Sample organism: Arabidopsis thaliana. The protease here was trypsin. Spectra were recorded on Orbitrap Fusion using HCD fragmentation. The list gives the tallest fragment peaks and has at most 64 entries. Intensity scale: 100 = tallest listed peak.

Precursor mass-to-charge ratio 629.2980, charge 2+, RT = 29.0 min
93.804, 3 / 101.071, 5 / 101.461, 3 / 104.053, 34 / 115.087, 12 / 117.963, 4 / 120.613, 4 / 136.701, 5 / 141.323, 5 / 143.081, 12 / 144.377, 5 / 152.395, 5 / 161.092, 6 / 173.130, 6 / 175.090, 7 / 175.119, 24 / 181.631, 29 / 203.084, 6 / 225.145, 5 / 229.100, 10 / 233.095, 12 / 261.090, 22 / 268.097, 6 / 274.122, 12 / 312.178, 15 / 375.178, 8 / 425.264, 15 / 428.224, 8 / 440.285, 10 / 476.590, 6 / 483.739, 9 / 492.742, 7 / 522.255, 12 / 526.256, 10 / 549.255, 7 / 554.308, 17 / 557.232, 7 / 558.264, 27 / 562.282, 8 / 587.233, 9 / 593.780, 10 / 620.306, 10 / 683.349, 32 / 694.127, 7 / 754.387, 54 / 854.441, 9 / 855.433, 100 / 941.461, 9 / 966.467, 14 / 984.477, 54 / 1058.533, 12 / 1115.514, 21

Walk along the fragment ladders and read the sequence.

The precursor appears at m/z 629.2980 with charge 2+; its neutral mass is 1256.581 Da.

y series read C-terminus first; origin at water plus a proton (19.018):
y1 175.119: +156.101 = R
y2 312.178: +137.059 = H
y3 425.264: +113.086 = L/I
y4 554.308: +129.044 = E
y5 683.349: +129.041 = E
y6 754.387: +71.038 = A
y7 855.433: +101.046 = T
y8 984.477: +129.044 = E
y9 1115.514: +131.037 = M
Beyond the last y ion, up to the whole peptide (MH+): 142.07 = possibly A + A

The b ions, taken from the N-terminus, build up from a proton (1.007):
b2 143.081: +142.074 = possibly A + A
b3 274.122: +131.041 = M

What the steps support is (142.074 Da)METAEELHR; they leave the rest open. Each L may be isoleucine.

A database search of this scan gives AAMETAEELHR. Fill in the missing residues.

AA accounts for the 142.074 gap (calc. 142.074).
Its calculated mass is 1256.582 Da, and the precursor gives 1256.581.

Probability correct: 0.99
Identified fragments:
* 104.053 = imm(M)
* 115.087 = a(2)
* 143.081 = b(2)
* 175.090 = internal-AM-CO
* 175.119 = y(1)
* 203.084 = internal-AM
* 233.095 = internal-ME-CO
* 261.090 = internal-ME
* 274.122 = b(3)
* 312.178 = y(2)
* 425.264 = y(3)
* 428.224 = y(7)++
* 483.739 = y(8)-H2O++
* 492.742 = y(8)++
* 549.255 = y(9)-H2O++
* 554.308 = y(4)
* 558.264 = y(9)++
* 593.780 = y(10)++
* 683.349 = y(5)
* 754.387 = y(6)
* 855.433 = y(7)
* 966.467 = y(8)-H2O
* 984.477 = y(8)
* 1115.514 = y(9)